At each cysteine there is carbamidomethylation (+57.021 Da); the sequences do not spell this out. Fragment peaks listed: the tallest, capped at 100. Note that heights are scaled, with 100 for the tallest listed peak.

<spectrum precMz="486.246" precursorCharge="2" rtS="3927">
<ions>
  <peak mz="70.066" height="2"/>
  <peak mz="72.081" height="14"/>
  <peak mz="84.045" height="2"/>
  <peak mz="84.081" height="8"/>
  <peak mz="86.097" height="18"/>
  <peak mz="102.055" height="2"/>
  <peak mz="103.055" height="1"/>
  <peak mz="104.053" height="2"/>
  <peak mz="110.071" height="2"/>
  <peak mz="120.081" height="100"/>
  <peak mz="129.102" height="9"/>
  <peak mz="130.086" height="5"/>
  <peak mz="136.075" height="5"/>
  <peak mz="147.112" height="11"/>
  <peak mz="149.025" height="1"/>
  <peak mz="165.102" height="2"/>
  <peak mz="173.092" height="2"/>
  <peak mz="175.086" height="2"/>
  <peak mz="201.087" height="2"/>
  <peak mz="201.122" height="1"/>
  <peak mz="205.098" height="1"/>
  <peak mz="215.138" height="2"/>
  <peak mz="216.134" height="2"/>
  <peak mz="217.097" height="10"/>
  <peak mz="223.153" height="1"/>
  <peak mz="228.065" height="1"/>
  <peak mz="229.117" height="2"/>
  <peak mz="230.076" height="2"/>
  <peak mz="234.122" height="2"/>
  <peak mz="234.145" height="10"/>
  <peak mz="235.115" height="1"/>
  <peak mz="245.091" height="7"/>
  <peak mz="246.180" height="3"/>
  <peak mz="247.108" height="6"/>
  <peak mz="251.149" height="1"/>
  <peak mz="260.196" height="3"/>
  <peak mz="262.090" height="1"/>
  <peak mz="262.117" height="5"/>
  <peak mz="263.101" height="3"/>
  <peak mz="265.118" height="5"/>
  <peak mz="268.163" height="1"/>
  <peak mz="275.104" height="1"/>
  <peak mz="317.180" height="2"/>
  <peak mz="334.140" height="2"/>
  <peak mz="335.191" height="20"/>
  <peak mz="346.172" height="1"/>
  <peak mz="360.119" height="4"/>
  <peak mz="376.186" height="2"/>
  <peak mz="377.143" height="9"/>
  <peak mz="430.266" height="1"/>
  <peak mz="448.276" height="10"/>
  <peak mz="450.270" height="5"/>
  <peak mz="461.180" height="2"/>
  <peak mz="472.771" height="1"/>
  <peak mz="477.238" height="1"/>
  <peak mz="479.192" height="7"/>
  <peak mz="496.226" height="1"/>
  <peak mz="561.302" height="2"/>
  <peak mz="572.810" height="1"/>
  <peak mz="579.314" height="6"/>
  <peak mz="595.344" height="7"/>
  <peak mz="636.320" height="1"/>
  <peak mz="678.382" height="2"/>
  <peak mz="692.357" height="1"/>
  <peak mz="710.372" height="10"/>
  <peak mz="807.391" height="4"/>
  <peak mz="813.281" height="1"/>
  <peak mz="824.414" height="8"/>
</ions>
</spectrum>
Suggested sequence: FNDFITSK
Confidence: 0.99
Chemical formula: C45H66N10O14 | Bonds covered: 7 of 7 | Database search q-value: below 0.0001 | Source protein: 6,7-dimethyl-8-ribityllumazine synthase (ribH, A0ABM5LYD6) | Location: 22-29 | Taxon: Bacillus atrophaeus
Ion assignments: {"immonium K-NH3": 84.081, "immonium L/I": 86.097, "immonium F": 120.081, "y1-H2O": 129.102, "y1-NH3": 130.086, "y1": 147.112, "internal IT": 215.138, "y2-H2O": 216.134, "internal ND": 230.076, "a2": 234.122, "y2": 234.145, "b2-NH3": 245.091, "b2": 262.117, "internal DF": 263.101, "y3-H2O": 317.180, "y3": 335.191, "b3-NH3": 360.119, "internal DFI": 376.186, "b3": 377.143, "y4-H2O": 430.266, "y4": 448.276, "p-H2O 2+": 477.238, "y5": 595.344, "y6-H2O": 692.357, "y6": 710.372, "y7-NH3": 807.391, "y7": 824.414}

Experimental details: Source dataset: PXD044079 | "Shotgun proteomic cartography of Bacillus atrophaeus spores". The biological material was derived from Bacillus atrophaeus ATCC 9372. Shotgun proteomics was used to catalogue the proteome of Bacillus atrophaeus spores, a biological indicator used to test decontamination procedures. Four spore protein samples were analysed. Conditions of this sample: strain: ATCC 9372; material: spores; extract: SDS-PAGE single band, trypsin digest. Proteins were digested with trypsin. Instrument used: Q Exactive HF.